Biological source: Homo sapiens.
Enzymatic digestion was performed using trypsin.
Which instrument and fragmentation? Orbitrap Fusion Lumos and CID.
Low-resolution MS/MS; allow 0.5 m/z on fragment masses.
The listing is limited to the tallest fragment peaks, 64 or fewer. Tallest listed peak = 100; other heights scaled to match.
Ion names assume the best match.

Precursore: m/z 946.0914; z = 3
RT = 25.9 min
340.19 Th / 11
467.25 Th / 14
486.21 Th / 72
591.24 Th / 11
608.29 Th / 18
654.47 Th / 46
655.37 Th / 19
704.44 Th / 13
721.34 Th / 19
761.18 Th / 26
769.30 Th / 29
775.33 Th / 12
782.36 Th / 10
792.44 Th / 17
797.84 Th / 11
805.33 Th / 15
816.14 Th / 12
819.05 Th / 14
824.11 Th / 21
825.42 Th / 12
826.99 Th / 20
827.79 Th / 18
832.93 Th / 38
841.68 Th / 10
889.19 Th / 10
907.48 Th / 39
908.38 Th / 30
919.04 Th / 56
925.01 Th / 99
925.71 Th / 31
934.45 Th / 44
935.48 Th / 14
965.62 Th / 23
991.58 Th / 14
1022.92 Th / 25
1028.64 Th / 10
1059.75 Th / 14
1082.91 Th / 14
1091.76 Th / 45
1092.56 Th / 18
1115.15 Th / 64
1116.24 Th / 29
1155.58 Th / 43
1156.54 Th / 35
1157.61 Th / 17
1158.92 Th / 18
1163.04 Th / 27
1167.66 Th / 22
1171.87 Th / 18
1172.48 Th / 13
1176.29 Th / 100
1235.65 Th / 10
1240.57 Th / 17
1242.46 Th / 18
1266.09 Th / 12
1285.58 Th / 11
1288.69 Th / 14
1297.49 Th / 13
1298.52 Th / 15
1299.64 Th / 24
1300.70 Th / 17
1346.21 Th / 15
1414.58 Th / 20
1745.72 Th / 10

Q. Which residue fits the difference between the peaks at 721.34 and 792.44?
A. The residue matching the gap of 71.10 is alanine (A), residue mass 71.04.

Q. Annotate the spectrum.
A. 486.21 y4; 654.47 y6; 782.36 y7; 1155.58 y10; 1242.46 y11; 1299.64 y12; 1414.58 y13; 805.33 y15(2+); 965.62 y18(2+); 1022.92 y19(2+); 1115.15 y21(2+); 1171.87 y22(2+); 1297.49 y24(2+); 608.29 b6; 721.34 b7; 792.44 b8; 907.48 b9; 1285.58 b13; 769.30 b15(2+); 797.84 b16(2+); 841.68 b17(2+); 1091.76 b21(2+); 1176.29 b23(2+); 340.19 b4-H2O; 591.24 b6-NH3; 704.44 b7-NH3; 775.33 b8-NH3; 467.25 a5; 1288.69 b25(2+) or y24-H2O(2+); 655.37 y6 M+1; 1156.54 y10 M+1; 1300.70 y12 M+1

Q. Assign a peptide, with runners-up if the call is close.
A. NGADHLLADAYSGHDGSPEM(ox)QPAPQNK (prob. 0.99)

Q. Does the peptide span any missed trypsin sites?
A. Zero.

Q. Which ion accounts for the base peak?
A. The peak at m/z 1176.29 comes from b23(2+), that is, the first 23 residues (NGADHLLADAYSGHDGSPEMQPA), charge 2+.